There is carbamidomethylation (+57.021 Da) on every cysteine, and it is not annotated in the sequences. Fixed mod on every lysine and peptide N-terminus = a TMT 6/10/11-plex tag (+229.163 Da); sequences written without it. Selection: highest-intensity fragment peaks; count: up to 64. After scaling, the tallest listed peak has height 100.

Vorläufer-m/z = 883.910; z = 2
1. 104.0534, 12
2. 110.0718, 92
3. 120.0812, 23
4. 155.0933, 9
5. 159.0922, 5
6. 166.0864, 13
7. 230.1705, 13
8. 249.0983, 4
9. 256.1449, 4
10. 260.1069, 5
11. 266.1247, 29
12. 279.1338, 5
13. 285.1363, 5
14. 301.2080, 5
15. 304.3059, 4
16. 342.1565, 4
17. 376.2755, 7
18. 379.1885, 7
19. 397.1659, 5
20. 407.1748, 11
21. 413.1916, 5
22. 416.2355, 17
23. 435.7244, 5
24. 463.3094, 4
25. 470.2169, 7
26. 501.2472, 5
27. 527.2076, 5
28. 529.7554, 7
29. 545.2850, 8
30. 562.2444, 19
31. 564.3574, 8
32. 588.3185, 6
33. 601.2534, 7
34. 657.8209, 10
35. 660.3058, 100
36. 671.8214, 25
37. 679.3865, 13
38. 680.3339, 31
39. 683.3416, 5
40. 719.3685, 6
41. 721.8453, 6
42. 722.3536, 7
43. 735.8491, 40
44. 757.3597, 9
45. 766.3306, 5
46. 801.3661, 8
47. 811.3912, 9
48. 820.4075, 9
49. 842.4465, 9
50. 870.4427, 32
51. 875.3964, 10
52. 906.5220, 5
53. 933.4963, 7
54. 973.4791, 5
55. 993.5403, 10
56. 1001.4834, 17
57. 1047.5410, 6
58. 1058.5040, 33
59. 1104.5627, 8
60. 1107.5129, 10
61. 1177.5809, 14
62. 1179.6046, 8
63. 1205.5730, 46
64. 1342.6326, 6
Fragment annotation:
- y1+ +F, 166.09
- y4+ +HQM, 562.24
- y6+ +GF, 766.33
- y9+ +PIM, 1107.51
- b1+ +A, 301.21
- b2+ +D, 416.24
- b4+ +ED, 660.31
- b5+ +P, 757.36
- b6+ +I, 870.44
- b7+ +M, 1001.48
- b8+ +G, 1058.50
- b9+ +F, 1205.57
- b10+ +H, 1342.63
- b10++, 671.82
- b11++ +Q, 735.85
- b12++ +M, 801.37
- y3-H2O+, 407.17
- a6+, 842.45
- a9+, 1177.58
- precursor-NH3++, 875.40
- int. QM, 260.11
- int. HQ, 266.12
- int. FH, 285.14
- int. GFH, 342.16
- int. HQM, 397.17
- int. FHQ, 413.19
- int. GFHQ, 470.22
- imm M, 104.05
- imm H, 110.07
- imm F, 120.08
- cleaved tag, 230.17
First choice: ADEDPIMGFHQMF 0.99
Elemental formula: C76[13C]4H116N17[15N]O23S2
Calculated monoisotopic mass: 1765.8007 Da
Bond coverage: 11 of 12
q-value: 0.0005
Specificity: one end was not made by the enzyme
Residues the ladder does not order: E3-D4

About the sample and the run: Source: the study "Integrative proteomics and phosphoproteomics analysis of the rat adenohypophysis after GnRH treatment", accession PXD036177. Organism(s): Rattus norvegicus. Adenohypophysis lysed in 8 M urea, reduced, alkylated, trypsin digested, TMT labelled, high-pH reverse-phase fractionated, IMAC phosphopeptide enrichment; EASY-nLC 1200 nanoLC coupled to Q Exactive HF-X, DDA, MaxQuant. The sample was digested using trypsin. Fragmentation method: HCD.